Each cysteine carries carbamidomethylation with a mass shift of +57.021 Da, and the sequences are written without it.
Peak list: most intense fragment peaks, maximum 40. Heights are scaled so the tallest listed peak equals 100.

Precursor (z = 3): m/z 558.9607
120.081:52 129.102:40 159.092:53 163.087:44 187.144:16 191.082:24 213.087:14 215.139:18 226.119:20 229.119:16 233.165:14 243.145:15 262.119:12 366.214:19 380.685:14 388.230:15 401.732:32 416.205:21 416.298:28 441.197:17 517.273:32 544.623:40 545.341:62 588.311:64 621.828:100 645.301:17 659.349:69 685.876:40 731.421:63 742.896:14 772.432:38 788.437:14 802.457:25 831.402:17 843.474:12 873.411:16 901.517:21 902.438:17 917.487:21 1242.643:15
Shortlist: {"(+43.01)-FNKPDIDAWELRK": "99%"}
Modified residues: carbamylation on the N-terminus; Mass error: +4.6 ppm; Backbone bonds with an ion: 9 of 12; From protein: Cytochrome c oxidase subunit 5A, mitochondrial (COX5A, P20674); Neutral mass: 1673.860 Da; Residues whose order the peaks leave open: P4-D5, L11-K13
What each peak is:
416.298	y(3) +LRK
545.341	y(4) +E
731.421	y(5) +W
366.214	y(5)^2+
802.457	y(6) +A
401.732	y(6)^2+
917.487	y(7) +D
1242.643	y(10) +PDI
621.828	y(10)^2+
685.876	y(11)^2+ +K
742.896	y(12)^2+ +N
191.082	b(1) +(+43.01)-F
645.301	b(5)
873.411	b(7) +ID
129.102	y(1)-18
163.087	a(1)
213.087	internal PD
229.119	internal DI
243.145	internal NK
441.197	internal PDID
120.081	Imm-F
159.092	Imm-W

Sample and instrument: In terms of species, the sample is from Homo sapiens. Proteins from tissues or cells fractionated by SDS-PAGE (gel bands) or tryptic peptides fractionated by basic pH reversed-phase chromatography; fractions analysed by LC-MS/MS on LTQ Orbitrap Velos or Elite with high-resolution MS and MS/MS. Conditions of this sample: clinical group: histologically normal; time: adult; material: heart; extract: basic reversed-phase peptide fractionation; method: basic reversed-phase fractionation, LTQ Orbitrap Velos; fraction: 09. Fragmentation type: HCD.